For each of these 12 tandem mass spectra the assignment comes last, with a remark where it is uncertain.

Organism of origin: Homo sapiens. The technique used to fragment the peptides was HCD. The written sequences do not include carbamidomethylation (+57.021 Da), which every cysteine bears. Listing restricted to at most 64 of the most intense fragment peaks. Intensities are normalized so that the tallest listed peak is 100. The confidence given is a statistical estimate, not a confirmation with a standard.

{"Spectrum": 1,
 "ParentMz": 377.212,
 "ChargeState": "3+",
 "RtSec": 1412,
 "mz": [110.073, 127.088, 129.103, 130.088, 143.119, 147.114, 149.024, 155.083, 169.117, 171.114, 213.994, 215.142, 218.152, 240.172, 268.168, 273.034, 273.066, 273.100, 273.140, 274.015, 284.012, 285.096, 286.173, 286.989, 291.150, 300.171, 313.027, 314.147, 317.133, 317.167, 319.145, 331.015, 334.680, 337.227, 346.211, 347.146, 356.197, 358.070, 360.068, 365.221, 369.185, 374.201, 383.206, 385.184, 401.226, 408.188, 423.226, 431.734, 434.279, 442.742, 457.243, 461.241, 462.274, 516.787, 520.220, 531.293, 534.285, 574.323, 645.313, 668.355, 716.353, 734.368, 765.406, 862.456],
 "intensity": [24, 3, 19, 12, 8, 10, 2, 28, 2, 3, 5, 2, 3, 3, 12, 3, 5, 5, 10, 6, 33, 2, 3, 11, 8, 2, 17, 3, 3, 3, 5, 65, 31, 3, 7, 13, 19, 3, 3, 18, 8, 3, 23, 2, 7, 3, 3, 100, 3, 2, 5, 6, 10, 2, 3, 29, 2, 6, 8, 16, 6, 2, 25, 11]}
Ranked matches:
  PGLPPHGQQAK | 99%
PTMs: none
Cleavages seen: 9 of 10
Source protein: AT-rich interactive domain-containing protein 3B (ARID3B, Q8IVW6)
Neutral mass: 1128.614 Da
Labelled peaks: 110.073 [immonium H], 127.088 [a2+], 129.103 [y1-H2O+], 130.088 [y1-NH3+], 143.119 [int(GL-CO)], 147.114 [y1+], 155.083 [b2+], 171.114 [int(GL)], 218.152 [y2+], 240.172 [a3+], 268.168 [b3+], 300.171 [b6++], 314.147 [int(GQQ)], 334.680 [y6++], 337.227 [a4+], 346.211 [y3+], 365.221 [b4+], 383.206 [y7++], 385.184 [int(GQQA)], 431.734 [y8++], 434.279 [a5+], 457.243 [y4-NH3+], 462.274 [b5+], 516.787 [y10++], 531.293 [y5+], 645.313 [int(PPHGQQ)], 668.355 [y6+], 765.406 [y7+], 862.456 [y8+]

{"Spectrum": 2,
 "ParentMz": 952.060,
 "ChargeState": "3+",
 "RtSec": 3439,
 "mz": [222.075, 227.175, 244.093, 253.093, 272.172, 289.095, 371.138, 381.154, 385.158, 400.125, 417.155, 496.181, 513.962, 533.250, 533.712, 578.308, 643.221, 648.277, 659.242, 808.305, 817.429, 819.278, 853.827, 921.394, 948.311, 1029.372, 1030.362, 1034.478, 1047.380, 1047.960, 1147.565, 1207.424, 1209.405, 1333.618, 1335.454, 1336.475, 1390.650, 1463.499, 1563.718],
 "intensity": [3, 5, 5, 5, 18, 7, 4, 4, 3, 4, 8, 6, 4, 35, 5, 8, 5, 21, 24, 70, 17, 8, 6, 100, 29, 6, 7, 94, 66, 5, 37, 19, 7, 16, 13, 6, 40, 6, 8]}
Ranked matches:
  DHQDYCEVCQQGGEIILCDTCPR as its M+1 isotope | 80%
  DHQDYCEVCQQ[+0.9840]GGEIILCDTCPR | 5%
  another sequence or form | 15%
Neutral mass: 2853.158 Da (M+1 peak)
Labelled peaks for the leading candidate: 227.175 [int(II)], 244.093 [int(QD)], 253.093 [b2+], 272.172 [y2+], 289.095 [int(CQ)], 381.154 [b3+], 417.155 [int(CQQ)], 496.181 [b4+], 533.250 [y4+], 648.277 [y5+], 659.242 [b5+], 808.305 [y6+], 819.278 [b6+], 853.827 [b14++], 921.394 [y7+], 948.311 [b7+], 1029.372 [b8-H2O+], 1030.362 [b8-NH3+], 1034.478 [y8+], 1047.380 [b8+], 1147.565 [y9+], 1207.424 [b9+], 1333.618 [y11+], 1335.454 [b10+], 1390.650 [y12+]

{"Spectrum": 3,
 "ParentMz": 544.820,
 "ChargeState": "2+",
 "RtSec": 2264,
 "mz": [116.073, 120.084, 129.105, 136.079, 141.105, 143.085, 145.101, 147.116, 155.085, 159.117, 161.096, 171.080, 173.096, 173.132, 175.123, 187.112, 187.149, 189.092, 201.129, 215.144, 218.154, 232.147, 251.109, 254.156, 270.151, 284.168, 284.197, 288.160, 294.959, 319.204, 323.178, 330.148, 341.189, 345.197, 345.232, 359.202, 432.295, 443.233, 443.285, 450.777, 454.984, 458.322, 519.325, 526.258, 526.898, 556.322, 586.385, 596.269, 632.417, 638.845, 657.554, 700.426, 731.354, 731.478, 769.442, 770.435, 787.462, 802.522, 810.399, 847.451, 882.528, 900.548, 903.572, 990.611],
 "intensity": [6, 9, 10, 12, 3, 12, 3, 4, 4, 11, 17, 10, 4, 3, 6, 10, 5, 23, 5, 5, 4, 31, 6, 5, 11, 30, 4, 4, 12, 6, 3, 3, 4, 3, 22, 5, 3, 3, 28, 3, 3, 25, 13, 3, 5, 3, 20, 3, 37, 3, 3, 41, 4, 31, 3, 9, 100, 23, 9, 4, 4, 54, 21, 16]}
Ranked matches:
  TSLSELLIGR | 90%
PTMs: none
Cleavages seen: 3 of 9
Neutral mass: 1087.625 Da
Labelled peaks: 284.197 [int(LIG)], 450.777 [y8++], 700.426 [y6+], 769.442 [y7-H2O+], 770.435 [y7-NH3+], 787.462 [y7+], 882.528 [y8-H2O+], 900.548 [y8+]

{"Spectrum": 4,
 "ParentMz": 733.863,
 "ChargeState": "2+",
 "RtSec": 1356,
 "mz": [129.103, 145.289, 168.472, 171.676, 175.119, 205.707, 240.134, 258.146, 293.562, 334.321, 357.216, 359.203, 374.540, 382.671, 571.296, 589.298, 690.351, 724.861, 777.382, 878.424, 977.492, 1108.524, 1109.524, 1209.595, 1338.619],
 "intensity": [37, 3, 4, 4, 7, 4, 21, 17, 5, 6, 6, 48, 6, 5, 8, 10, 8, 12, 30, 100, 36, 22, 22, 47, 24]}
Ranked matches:
  KETMVTSTTEPSR | 99%
PTMs: none
Cleavages seen: 9 of 12
Source protein: Glucosidase 2 subunit beta (PRKCSH, P14314)
Neutral mass: 1465.711 Da
Labelled peaks: 175.119 [y1+], 240.134 [b2-H2O+], 258.146 [b2+], 359.203 [y3+], 571.296 [b5-H2O+], 589.298 [b5+], 690.351 [b6+], 724.861 [p-H2O++], 777.382 [b7+], 878.424 [b8+], 977.492 [y9+], 1108.524 [b10+], 1109.524 [b10+ M+1], 1209.595 [y11+], 1338.619 [y12+]

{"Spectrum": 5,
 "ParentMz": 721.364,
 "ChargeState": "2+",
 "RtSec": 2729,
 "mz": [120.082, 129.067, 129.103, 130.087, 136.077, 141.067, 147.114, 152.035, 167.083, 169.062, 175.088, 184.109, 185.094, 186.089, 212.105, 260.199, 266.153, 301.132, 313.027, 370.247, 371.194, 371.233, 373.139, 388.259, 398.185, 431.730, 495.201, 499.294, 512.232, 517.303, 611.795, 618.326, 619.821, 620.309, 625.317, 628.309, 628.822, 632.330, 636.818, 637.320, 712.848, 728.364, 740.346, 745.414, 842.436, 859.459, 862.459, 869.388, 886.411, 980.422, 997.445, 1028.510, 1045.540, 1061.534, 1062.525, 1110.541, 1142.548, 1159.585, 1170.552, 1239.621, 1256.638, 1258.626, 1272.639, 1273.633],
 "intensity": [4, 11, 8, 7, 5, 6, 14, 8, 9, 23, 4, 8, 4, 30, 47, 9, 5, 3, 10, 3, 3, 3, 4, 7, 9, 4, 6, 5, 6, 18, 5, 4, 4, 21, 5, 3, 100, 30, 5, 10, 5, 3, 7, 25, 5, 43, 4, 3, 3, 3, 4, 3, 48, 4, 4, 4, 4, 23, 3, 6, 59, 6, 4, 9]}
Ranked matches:
  GQPNWNLDEQLK | 99%
PTMs: none
Cleavages seen: 10 of 11
Source protein: AT-rich interactive domain-containing protein 3B (ARID3B, Q8IVW6)
Neutral mass: 1440.713 Da
Labelled peaks: 129.103 [y1-H2O+], 130.087 [y1-NH3+], 147.114 [y1+], 169.062 [b2-NH3+], 184.109 [int(PN-CO)], 186.089 [b2+], 212.105 [int(PN)], 260.199 [y2+], 301.132 [int(NW)], 370.247 [y3-H2O+], 371.194 [int(EQL)], 371.233 [y3-NH3+], 373.139 [int(DEQ)], 388.259 [y3+], 398.185 [int(PNW)], 499.294 [y4-H2O+], 512.232 [int(PNWN)], 517.303 [y4+], 619.821 [y10-H2O++], 620.309 [y10-NH3++], 625.317 [int(PNWNL)], 628.822 [y10++], 632.330 [y5+], 712.848 [p-NH3++], 740.346 [int(PNWNLD)], 745.414 [y6+], 842.436 [y7-NH3+], 859.459 [y7+], 1028.510 [y8-NH3+], 1045.540 [y8+], 1142.548 [y9-NH3+], 1159.585 [y9+], 1239.621 [y10-NH3+], 1256.638 [y10+]

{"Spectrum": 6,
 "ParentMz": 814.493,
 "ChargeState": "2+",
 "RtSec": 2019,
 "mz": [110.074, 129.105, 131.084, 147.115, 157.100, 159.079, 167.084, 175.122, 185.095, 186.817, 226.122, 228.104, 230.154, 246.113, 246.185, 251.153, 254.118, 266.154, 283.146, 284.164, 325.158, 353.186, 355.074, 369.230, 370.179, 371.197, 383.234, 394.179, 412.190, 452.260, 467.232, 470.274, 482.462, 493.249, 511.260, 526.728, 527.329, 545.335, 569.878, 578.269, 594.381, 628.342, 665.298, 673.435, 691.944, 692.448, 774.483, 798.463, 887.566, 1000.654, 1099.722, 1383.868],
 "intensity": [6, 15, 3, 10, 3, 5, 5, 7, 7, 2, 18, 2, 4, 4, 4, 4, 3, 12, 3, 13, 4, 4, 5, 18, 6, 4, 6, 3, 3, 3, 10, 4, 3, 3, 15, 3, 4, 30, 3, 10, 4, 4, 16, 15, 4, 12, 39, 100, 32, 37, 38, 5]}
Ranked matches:
  SASPSVVLITKPTTVK | 99%
PTMs: none
Cleavages seen: 10 of 15
Source protein: C2 domain-containing protein 2 (C2CD2, Q9Y426)
Neutral mass: 1626.971 Da
Labelled peaks: 129.105 [y1-H2O+], 131.084 [a2+], 147.115 [y1+], 157.100 [int(SP-CO)], 159.079 [b2+], 167.084 [int(SP-H2O)], 185.095 [int(SP)], 228.104 [b3-H2O+], 230.154 [int(TK)], 246.113 [b3+], 246.185 [y2+], 266.154 [int(PSV-H2O)], 284.164 [int(PSV)], 325.158 [b4-H2O+], 371.197 [int(SPSV)], 383.234 [int(PSVV)], 412.190 [b5-H2O+], 511.260 [b6-H2O+], 527.329 [y5-H2O+], 545.335 [y5+], 628.342 [b7+], 673.435 [y6+], 691.944 [y13++], 774.483 [y7+], 887.566 [y8+], 1000.654 [y9+], 1099.722 [y10+]

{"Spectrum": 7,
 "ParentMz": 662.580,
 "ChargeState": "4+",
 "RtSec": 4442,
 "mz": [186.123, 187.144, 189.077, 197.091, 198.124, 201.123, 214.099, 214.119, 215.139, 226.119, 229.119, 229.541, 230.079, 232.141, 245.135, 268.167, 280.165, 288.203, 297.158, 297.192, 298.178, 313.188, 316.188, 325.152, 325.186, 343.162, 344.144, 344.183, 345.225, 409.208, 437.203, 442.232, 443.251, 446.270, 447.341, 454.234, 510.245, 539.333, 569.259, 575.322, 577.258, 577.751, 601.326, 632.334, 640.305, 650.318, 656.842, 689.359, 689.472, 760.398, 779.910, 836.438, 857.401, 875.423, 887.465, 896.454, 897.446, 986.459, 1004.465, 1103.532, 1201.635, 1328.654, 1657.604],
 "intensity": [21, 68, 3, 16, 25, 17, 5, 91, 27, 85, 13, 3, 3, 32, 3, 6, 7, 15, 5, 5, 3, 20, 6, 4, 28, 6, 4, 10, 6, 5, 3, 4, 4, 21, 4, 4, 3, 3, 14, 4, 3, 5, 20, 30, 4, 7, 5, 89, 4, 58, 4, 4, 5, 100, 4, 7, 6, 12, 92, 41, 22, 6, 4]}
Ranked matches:
  EDKATITSLWGKVN[+0.9840]VEDAGGETLGR | 70%
  EDKATITSLWGKVNVEDAGGETLGR as its M+1 isotope | 20%
Neutral mass: 2646.291 Da
Labelled peaks for the leading candidate: 186.123 [int(GK)], 187.144 [int(TI-CO)], 201.123 [int(SL)], 215.139 [int(TI)], 229.119 [int(VE)], 232.141 [y2+], 298.178 [int(TIT-H2O)], 316.188 [int(TIT)], 344.144 [int(N[+0.9840]VE)], 344.183 [int(ETL)], 345.225 [y3+], 446.270 [y4+], 575.322 [y5+], 632.334 [y6+], 650.318 [y13-H2O++], 656.842 [b12-H2O++], 689.359 [y7+], 760.398 [y8+], 857.401 [y9-H2O+], 875.423 [y9+], 986.459 [y10-H2O+], 1004.465 [y10+], 1103.532 [y11+]

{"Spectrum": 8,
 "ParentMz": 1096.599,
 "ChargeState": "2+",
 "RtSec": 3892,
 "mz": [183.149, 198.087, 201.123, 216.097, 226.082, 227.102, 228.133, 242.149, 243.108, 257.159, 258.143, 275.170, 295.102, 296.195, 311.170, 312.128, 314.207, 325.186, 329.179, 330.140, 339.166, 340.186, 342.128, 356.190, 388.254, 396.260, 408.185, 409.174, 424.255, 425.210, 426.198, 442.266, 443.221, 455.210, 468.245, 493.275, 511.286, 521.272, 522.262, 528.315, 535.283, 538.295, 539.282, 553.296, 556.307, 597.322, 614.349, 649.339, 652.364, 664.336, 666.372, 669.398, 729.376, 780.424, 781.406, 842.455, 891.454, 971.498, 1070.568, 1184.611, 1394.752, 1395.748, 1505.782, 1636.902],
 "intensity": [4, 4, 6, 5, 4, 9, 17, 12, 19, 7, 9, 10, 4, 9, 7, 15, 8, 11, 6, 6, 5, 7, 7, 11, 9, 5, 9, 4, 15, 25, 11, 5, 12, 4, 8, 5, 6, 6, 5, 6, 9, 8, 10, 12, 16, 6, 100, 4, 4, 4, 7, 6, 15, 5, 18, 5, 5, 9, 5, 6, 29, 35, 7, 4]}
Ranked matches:
  INQSLLQPLNVEIDPEIQK as its M+1 isotope | 90%
PTMs: none
Cleavages seen: 14 of 18
Source protein: Keratin, type II cytoskeletal 1 (KRT1, P04264)
Neutral mass: 2191.183 Da (M+1 peak)
Labelled peaks: 198.087 [int(QS-H2O)], 201.123 [int(SL)], 216.097 [int(QS)], 227.102 [int(PE)], 228.133 [b2+], 242.149 [int(LQ)], 243.108 [int(NQ)], 257.159 [y2-H2O+], 258.143 [y2-NH3+], 275.170 [y2+], 296.195 [int(SLL-H2O)], 311.170 [int(QSL-H2O)], 312.128 [int(NQS-H2O)], 314.207 [int(SLL)], 325.186 [int(PLN)], 329.179 [int(QSL)], 330.140 [int(NQS)], 339.166 [b3-NH3+], 340.186 [int(PEI)], 342.128 [int(DPE)], 356.190 [b3+], 388.254 [y3+], 424.255 [int(PLNV)], 425.210 [b4-H2O+], 426.198 [b4-NH3+], 442.266 [int(QSLL)], 443.221 [b4+], 455.210 [int(EIDP)], 468.245 [int(PEIQ)], 528.315 [a5+], 538.295 [b5-H2O+], 539.282 [b5-NH3+], 553.296 [int(PLNVE)], 556.307 [b5+], 597.322 [y5-NH3+], 614.349 [y5+], 652.364 [b6-NH3+], 669.398 [b6+], 729.376 [y6+], 780.424 [b7-NH3+], 842.455 [y7+], 971.498 [y8+], 1070.568 [y9+], 1184.611 [y10+], 1394.752 [y12+], 1395.748 [y12+ M+1], 1505.782 [y13-NH3+]

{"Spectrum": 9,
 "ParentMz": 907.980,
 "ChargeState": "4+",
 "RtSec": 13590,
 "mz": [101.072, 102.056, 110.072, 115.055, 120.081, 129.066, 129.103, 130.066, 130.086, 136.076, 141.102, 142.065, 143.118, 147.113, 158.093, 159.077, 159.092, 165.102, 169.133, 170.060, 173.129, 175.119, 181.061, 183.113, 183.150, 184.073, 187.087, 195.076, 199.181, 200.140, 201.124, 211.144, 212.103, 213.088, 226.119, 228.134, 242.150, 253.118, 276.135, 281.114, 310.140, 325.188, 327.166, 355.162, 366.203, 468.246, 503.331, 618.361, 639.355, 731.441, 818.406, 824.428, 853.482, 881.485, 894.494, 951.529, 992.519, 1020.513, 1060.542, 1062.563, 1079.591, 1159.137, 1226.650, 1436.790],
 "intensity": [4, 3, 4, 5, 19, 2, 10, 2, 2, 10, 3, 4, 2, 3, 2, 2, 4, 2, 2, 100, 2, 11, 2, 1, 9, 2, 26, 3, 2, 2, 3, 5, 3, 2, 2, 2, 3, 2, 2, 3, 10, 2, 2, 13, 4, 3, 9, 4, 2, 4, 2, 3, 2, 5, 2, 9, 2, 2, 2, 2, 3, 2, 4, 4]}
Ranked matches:
  [+42.0106]-KWELLQQMNVGTRPINLEPIFQGYIDSLKR | 85%
  another sequence or form | 15%
PTMs: acetylation on the N-terminus
Cleavages seen: 9 of 29
Source protein: Keratin, type II cytoskeletal 2 epidermal (KRT2, P35908)
Neutral mass: 3627.891 Da
Labelled peaks: 101.072 [immonium Q], 102.056 [immonium E], 120.081 [immonium F], 136.076 [immonium Y], 143.118 [a1+], 158.093 [y1-NH3+], 159.092 [immonium W], 175.119 [y1+], 200.140 [y3-NH3++], 325.188 [int(PIN)], 503.331 [y4+], 618.361 [y5+], 731.441 [y6+], 951.529 [y8+], 1062.563 [y9-NH3+], 1079.591 [y9+], 1159.137 [y20++], 1226.650 [y10+], 1436.790 [y12+]

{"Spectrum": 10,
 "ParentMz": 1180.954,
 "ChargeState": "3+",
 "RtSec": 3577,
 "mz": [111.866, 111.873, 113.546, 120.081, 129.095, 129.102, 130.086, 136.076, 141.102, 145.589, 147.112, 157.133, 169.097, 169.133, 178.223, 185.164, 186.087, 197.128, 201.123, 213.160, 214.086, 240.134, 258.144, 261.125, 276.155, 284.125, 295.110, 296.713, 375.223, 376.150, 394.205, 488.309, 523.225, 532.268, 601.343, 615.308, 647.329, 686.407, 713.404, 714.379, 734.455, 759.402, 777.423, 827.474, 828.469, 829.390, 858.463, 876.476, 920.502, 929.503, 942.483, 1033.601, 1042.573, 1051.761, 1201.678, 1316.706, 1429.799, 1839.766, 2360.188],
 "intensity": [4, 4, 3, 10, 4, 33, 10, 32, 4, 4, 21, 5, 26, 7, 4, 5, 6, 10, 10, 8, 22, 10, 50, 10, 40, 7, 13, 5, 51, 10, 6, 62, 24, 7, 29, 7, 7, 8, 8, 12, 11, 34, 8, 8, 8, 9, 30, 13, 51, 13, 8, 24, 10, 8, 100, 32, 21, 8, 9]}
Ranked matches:
  ALYGSATLVALSTGQGVDLFM[+15.9949]LDPALGEFVLVEK | 90%
PTMs: oxidation on M21
Cleavages seen: 12 of 33
Source protein: Fructose-1,6-bisphosphatase isozyme 2 (FBP2, O00757)
Neutral mass: 3539.840 Da
Labelled peaks: 120.081 [immonium F], 129.102 [y1-H2O+], 130.086 [y1-NH3+], 136.076 [immonium Y], 141.102 [int(PA-CO)], 147.112 [y1+], 157.133 [a2+], 169.097 [int(PA)], 185.164 [int(LV-CO)], 186.087 [int(GQ)], 201.123 [int(LS)], 213.160 [int(LV)], 258.144 [y2-H2O+], 261.125 [int(M[+15.9949]L)], 276.155 [y2+], 284.125 [int(DPA)], 295.110 [int(FM[+15.9949])], 375.223 [y3+], 488.309 [y4+], 601.343 [y11++], 615.308 [int(PALGEF)], 734.455 [y6+], 759.402 [b8-H2O+], 777.423 [b8+], 858.463 [b9-H2O+], 876.476 [b9+], 920.502 [y8+], 929.503 [b10-H2O+], 1033.601 [y9+], 1042.573 [b11-H2O+], 1201.678 [y11+], 1316.706 [y12+], 1429.799 [y13+]

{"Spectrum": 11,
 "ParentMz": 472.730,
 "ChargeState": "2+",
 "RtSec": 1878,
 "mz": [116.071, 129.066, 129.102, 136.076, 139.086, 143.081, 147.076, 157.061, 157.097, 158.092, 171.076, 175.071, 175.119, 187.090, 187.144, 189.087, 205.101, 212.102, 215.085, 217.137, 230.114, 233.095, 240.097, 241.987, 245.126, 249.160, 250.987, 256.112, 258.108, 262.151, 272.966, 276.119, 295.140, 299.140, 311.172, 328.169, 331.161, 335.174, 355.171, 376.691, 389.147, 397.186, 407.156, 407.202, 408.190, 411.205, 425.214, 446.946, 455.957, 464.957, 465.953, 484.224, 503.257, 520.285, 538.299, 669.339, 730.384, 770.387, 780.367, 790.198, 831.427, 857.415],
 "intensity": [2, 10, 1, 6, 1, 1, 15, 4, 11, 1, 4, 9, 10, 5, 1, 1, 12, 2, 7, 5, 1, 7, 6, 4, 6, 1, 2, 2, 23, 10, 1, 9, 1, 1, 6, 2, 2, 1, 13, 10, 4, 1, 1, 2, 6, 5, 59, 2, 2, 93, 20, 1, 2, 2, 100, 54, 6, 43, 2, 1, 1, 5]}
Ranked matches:
  SSTMLYSR | 99%
PTMs: none
Cleavages seen: 7 of 7
Source protein: Rho guanine nucleotide exchange factor 26 (ARHGEF26, Q96DR7)
Neutral mass: 943.445 Da
Labelled peaks: 136.076 [immonium Y], 147.076 [a2+], 157.061 [b2-H2O+], 158.092 [y1-NH3+], 171.076 [int(ST-H2O)], 175.071 [b2+], 175.119 [y1+], 189.087 [int(ST)], 205.101 [int(TM-CO)], 215.085 [int(TM-H2O)], 233.095 [int(TM)], 245.126 [y2-NH3+], 258.108 [b3-H2O+], 262.151 [y2+], 276.119 [b3+], 335.174 [y5++], 376.691 [y6-H2O++], 389.147 [b4-H2O+], 407.156 [b4+], 407.202 [y3-H2O+], 408.190 [y3-NH3+], 425.214 [y3+], 520.285 [y4-H2O+], 538.299 [y4+], 669.339 [y5+], 770.387 [y6+], 857.415 [y7+]

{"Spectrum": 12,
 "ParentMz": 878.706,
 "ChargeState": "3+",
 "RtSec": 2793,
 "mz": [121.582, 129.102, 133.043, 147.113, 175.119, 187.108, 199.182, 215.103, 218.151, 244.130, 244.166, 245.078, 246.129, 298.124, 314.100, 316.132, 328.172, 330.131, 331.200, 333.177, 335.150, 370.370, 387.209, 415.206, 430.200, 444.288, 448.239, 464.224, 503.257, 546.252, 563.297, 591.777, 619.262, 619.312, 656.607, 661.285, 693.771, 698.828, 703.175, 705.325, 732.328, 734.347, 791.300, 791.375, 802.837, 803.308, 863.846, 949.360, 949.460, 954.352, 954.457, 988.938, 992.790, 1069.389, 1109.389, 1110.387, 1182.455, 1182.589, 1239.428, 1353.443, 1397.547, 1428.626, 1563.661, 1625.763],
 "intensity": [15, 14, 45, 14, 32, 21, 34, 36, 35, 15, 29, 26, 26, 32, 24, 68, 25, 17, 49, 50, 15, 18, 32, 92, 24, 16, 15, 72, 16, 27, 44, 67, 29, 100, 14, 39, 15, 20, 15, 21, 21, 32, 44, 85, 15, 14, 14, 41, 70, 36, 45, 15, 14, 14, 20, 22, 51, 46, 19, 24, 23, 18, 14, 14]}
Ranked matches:
  ILSHNNDCIDVDECASGN[+0.9840]GNLCR | 25%
  ILSHNNDCIDVDECASGNGN[+0.9840]LCR | 15%
  ILSHNN[+0.9840]DCIDVDECASGNGNLCR | 10%
  ILSHN[+0.9840]NDCIDVDECASGNGNLCR | 10%
  another sequence or form | 40%
Neutral mass: 2633.096 Da
Labelled peaks for the leading candidate: 133.043 [immonium C(cam)], 175.119 [y1+], 199.182 [a2+], 335.150 [y2+], 448.239 [y3+]